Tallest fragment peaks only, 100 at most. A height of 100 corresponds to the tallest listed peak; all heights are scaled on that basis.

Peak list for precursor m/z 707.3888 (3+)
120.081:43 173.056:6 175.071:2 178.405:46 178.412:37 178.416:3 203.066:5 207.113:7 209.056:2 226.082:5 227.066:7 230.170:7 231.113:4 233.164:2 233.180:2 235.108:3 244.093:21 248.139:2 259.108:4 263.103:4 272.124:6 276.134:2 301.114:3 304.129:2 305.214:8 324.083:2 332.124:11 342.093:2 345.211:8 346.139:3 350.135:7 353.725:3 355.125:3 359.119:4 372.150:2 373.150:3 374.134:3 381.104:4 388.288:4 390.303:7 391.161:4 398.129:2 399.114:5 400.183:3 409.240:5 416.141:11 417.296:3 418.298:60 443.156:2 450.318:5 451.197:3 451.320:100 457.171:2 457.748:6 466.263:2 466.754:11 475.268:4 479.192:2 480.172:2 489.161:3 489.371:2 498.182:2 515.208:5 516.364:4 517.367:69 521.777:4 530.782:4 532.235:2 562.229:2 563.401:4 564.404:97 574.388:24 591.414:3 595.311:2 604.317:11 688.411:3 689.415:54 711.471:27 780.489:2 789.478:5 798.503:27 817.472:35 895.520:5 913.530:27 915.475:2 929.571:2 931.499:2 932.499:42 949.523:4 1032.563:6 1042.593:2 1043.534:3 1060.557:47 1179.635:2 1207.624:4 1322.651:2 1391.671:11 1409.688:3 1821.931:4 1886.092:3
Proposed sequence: [TMTpro]-LVGDQDQFDSFLK[TMTpro], probability 0.99
Formula: C84[13C]14H152N18[15N]4O29; Bond coverage: 12 of 12; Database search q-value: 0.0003; Source protein: Aminopeptidase B (RNPEP, Q9H4A4); Residues: 427-439; Species: Homo sapiens; Neutral mass: 2119.145 Da; Specificity: one end was not made by the enzyme
Peak annotations:
451.320  y1
564.404  y2
517.367  b2
418.298  b1
689.415  b4
1060.557  b7
120.081  imm(F)
932.499  b6
817.472  b5
913.530  y5
798.503  y4
711.471  y3
574.388  b3
244.093  int. DQ
416.141  int. GDQD
1391.671  b10-H2O
332.124  int. FDS-H2O
305.214  cleaved tag
390.303  a1
207.113  int. SF-CO
350.135  int. FDS
272.124  int. VGD
1032.563  a7
173.056  int. GD
203.066  int. DS
789.478  a5
895.520  y5-H2O
263.103  int. FD
1207.624  b8
359.119  int. DQD
391.161  int. DQF
1043.534  b7-NH3
301.114  int. GDQ
235.108  int. SF
1409.688  b10
400.183  int. VGDQ
1322.651  b9
276.134  int. QF
1042.593  y6-H2O
915.475  b6-NH3
489.371  a2
372.150  int. QDQ
780.489  y4-H2O
1179.635  a8
175.071  int. DS-CO
248.139  int. QF-CO

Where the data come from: The sample is from Homo sapiens. Conditions of this sample: strain: HCT116; material: cell lysate; extract: soluble fraction after 48-58 °C heat gradient; multiplexed treatments: water control, O-acetyl-ADP-ribose, ADP-ribose, nicotinamide, NAD, AMP (1 mM each). The proteins were cleaved with trypsin. Instrument used: Orbitrap Fusion Lumos. Fragmentation used: HCD.